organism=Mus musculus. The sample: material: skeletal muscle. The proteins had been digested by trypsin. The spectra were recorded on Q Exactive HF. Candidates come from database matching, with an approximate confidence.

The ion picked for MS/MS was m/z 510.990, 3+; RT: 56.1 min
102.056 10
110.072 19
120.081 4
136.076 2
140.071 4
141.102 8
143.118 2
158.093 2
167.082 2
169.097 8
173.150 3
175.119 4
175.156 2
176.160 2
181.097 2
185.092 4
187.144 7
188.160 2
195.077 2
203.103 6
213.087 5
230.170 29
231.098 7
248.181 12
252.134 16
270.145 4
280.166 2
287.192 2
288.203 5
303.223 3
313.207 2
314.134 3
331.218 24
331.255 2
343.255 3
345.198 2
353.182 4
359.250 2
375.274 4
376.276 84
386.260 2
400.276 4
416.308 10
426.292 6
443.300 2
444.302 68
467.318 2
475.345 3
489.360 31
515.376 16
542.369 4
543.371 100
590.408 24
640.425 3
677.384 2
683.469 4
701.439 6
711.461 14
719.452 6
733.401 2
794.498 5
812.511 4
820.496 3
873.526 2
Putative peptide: [TMT6plex]-TLVPATETIK[TMT6plex]
Confidence in the match: near certain, 99%
Modifications: a TMT 6/10/11-plex tag on the N-terminus and a TMT 6/10/11-plex tag on K10
Chemical formula: C64[13C]8H125N13[15N]2O20
Bond coverage: 9 of 9
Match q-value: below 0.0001
Protein match: Prosaposin (Psap, Q61207)
Protein positions: 283-292
Residues whose order the peaks leave open: none
Explained peaks: 102.056 Imm-E; 141.102 int(PA-28); 169.097 int(PA); 203.103 int(TE-28); 213.087 int(TE-18); 230.170 cleaved tag; 231.098 int(TE); 252.134 int(PAT-18); 270.145 int(PAT); 287.192 y3-17^2; 303.223 a1; 331.218 b1; 359.250 y1-17; 376.276 y1; 416.308 a2; 426.292 b2-18; 444.302 b2; 489.360 y2; 515.376 a3; 543.371 b3; 590.408 y3; 640.425 b4; 683.469 a5; 701.439 y4-18; 711.461 b5; 719.452 y4; 794.498 b6-18; 812.511 b6; 820.496 y5; 873.526 y6-18